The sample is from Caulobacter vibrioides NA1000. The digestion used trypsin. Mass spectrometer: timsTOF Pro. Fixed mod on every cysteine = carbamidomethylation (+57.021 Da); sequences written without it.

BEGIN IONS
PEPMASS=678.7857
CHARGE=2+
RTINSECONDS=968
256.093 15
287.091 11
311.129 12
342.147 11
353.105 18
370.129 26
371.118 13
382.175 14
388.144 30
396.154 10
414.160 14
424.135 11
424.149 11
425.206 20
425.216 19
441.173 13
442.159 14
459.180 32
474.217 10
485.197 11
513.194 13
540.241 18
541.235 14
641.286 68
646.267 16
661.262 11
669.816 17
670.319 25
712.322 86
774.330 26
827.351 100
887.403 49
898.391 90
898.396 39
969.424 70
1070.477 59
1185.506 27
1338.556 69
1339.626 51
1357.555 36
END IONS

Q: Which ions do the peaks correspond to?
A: 425.216: y3 +SYR | 540.241: y4 +D | 641.286: y5 +T | 712.322: y6 +A | 827.351: y7 +D | 898.391: y8 +A | 969.424: y9 +A | 1070.477: y10 +T | 1185.506: y11 +D | 388.144: b4 | 459.180: b5 +A | 370.129: b4-H2O | 371.118: b4-NH3 | 441.173: b5-H2O | 442.159: b5-NH3 | 513.194: b6-NH3

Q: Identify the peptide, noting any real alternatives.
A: NGDTAADATDSYR (confidence 99%)